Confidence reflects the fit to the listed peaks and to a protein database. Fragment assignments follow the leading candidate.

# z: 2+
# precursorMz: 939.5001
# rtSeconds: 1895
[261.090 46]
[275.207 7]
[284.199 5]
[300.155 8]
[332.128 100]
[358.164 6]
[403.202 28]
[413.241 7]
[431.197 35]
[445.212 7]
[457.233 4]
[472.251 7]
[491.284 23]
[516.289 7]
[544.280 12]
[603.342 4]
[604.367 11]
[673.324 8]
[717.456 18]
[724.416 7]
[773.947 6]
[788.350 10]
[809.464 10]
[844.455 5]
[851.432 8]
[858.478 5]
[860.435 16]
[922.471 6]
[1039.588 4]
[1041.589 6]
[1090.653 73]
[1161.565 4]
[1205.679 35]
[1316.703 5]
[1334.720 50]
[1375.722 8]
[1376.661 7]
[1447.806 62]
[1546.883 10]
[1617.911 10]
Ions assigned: 275.207 = y2 | 491.284 = y4 | 604.367 = y5 | 717.456 = y6 | 1090.653 = y9 | 1205.679 = y10 | 603.342 = y10++ | 1334.720 = y11 | 1447.806 = y12 | 1546.883 = y13 | 773.947 = y13++ | 1617.911 = y14 | 809.464 = y14++ | 261.090 = b2 | 332.128 = b3 | 431.197 = b4 | 544.280 = b5 | 673.324 = b6 | 788.350 = b7 | 1316.703 = y11-H2O | 403.202 = a4 | 516.289 = a5 | 284.199 = int AVL | 300.155 = int EAV | 358.164 = int LED | 413.241 = int EAVL | 457.233 = int VLED
Top candidate: MEAVLEDPYILISEKK [near certain]
Theoretical neutral mass: 1876.9856 Da
Precursor error: +0.0 ppm
Protein: Chaperonin GroEL 1 (groEL1, Q1D3Y5)
Measured neutral mass: 1876.986 Da

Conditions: The sample material stems from Myxococcus xanthus DK 1622. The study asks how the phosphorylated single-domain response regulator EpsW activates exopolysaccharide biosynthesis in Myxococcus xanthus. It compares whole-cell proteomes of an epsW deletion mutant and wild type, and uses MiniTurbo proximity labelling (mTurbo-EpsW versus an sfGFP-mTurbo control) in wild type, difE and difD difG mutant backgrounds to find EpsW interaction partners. Digestion of the proteins employed trypsin. Instrument: Orbitrap Exploris 480, HCD.